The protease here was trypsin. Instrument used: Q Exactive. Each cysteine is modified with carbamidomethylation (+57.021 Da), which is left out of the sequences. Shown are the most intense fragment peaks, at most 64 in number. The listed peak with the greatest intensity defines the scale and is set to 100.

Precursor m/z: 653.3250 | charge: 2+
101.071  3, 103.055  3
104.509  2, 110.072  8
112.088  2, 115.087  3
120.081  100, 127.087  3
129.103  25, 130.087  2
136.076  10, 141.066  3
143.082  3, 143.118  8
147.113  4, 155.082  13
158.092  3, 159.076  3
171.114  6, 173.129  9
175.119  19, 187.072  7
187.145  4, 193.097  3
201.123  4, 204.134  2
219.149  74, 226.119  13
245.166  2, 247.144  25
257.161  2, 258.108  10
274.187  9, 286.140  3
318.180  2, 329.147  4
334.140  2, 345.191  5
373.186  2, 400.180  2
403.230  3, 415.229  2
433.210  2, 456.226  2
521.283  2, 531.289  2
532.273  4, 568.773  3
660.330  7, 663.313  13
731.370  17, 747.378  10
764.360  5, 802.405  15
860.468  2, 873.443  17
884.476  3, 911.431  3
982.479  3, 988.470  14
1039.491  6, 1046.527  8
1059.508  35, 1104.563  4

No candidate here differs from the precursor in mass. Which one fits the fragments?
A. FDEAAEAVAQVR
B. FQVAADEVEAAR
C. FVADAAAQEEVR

Answer: C, FVADAAAQEEVR.

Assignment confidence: 0.99
Peaks accounted for: 101.071 (imm. Q), 112.088 (imm. R-NH3), 115.087 (int(AA-CO)), 120.081 (imm. F), 143.082 (int(AA)), 143.118 (int(VA-CO)), 158.092 (y1-NH3), 159.076 (int(AD-CO)), 171.114 (int(VA)), 175.119 (y1), 187.072 (int(AD)), 219.149 (a2), 247.144 (b2), 257.161 (y2-NH3), 258.108 (int(QE)), 274.187 (y2), 286.140 (int(VAD)), 318.180 (b3), 329.147 (int(AQE)), 400.180 (int(AAQE)), 403.230 (y3), 433.210 (b4), 532.273 (y4), 660.330 (y5), 731.370 (y6), 802.405 (y7), 873.443 (y8), 988.470 (y9), 1059.508 (y10)